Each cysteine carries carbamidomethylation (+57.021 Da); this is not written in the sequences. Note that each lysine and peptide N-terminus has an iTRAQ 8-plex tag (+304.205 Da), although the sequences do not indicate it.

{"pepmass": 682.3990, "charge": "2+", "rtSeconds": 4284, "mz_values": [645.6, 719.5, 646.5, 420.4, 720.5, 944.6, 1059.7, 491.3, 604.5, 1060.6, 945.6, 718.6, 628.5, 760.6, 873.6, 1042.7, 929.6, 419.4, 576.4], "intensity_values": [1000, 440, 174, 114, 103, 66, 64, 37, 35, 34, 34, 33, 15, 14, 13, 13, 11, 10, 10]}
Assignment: DAIDPLLFR
Estimated probability: 99%
Chemical formula: C56[13C]7H102N15[15N]O17; Calculated monoisotopic mass: 1362.7814 Da; Precursor mass error: +1.5 ppm; Bonds covered: 6 of 8; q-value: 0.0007; Protein match: Bromodomain adjacent to zinc finger domain protein 1A (Baz1a, F1M4U9); Order not fixed by the main ion series: P5-L6, F8-R9
What each peak is:
m/z 420.4: b(1)+
m/z 491.3: b(2)+
m/z 604.5: b(3)+
m/z 628.5: y(5)-NH3+
m/z 645.6: y(5)+
m/z 646.5: y(5)+ iso1
m/z 719.5: b(4)+
m/z 720.5: b(4)+ iso1
m/z 760.6: y(6)+
m/z 873.6: y(7)+
m/z 929.6: b(6)+
m/z 944.6: y(8)+
m/z 945.6: y(8)+ iso1
m/z 1042.7: b(7)+

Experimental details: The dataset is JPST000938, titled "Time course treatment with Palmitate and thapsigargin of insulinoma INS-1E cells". Biological source: Rattus rattus. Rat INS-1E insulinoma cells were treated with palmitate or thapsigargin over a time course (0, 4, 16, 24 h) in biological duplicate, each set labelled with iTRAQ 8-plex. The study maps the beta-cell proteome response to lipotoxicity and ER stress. The sample: material: INS-1E insulinoma cells; strain: INS-1E. Digestion of the proteins employed trypsin. Fragment spectra were generated by CID and measured on LTQ Orbitrap Velos. Fragment m/z values are accurate only to about 0.5.